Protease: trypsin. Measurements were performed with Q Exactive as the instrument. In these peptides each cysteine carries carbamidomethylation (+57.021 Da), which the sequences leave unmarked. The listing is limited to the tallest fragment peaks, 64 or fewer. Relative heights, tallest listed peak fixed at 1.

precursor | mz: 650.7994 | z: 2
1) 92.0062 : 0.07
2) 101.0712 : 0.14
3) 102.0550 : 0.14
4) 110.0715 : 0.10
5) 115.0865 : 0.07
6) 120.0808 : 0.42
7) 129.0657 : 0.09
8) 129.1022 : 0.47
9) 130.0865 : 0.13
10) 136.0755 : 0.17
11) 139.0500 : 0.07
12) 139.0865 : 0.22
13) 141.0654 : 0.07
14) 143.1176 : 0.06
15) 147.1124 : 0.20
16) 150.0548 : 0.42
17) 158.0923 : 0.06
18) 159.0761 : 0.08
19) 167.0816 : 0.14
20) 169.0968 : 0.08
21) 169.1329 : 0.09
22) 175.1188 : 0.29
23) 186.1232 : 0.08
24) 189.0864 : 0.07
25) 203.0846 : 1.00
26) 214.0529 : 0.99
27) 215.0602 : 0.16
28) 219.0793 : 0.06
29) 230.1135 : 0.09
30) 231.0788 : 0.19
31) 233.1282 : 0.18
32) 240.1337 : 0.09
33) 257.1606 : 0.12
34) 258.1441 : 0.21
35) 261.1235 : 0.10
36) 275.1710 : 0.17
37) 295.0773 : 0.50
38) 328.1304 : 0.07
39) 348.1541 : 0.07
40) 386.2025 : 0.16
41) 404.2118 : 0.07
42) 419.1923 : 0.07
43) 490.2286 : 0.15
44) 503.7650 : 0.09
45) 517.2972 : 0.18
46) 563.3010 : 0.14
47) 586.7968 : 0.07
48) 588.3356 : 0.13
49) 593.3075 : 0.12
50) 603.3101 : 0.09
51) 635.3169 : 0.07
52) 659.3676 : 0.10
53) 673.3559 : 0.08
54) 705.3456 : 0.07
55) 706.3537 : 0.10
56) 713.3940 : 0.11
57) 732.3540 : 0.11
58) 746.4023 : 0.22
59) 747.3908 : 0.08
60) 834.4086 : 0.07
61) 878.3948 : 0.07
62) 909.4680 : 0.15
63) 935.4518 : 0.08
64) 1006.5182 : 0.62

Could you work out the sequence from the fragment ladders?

For precursor m/z 650.7994 and charge 2+: neutral mass 1299.584 Da.

The y series goes from the C-terminus, and its starting value is water plus a proton (19.018):
y1 147.1124: +128.0946 = K
y2 275.1710: +128.0586 = Q
y3 404.2118: +129.0408 = E
y4 517.2972: +113.0854 = L/I
y5 588.3356: +71.0384 = A
y6 659.3676: +71.0320 = A
y7 746.4023: +87.0347 = S
y8 909.4680: +163.0657 = Y
y9 1006.5182: +97.0502 = P
Whole peptide (MH+) minus the last y ion: 294.07 = perhaps M(+15.99) + M(+15.99)

These steps get as far as [gap 294.07]PYSAALEQK, leaving the gaps open. I and L are not distinguished.

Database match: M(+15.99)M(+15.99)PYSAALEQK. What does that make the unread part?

M(+15.99)M(+15.99) accounts for the 294.07 gap (calc. 294.071).
The peptide's calculated mass is 1299.584 Da.

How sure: 99%
What each peak is:
immonium Q	101.0712
immonium E	102.0550
y1-H2O	129.1022
y1-NH3	130.0865
immonium Y	136.0755
y1	147.1124
internal SAA	230.1135
b2-CH4SO	231.0788
y2-H2O	257.1606
y2-NH3	258.1441
y2	275.1710
b2	295.0773
b3-CH4SO	328.1304
internal PYS	348.1541
y3-H2O	386.2025
y3	404.2118
internal PYSA	419.1923
internal PYSAA	490.2286
y9²⁺	503.7650
y4	517.2972
y5	588.3356
internal PYSAAL	603.3101
y6	659.3676
y7	746.4023
y8	909.4680
y9	1006.5182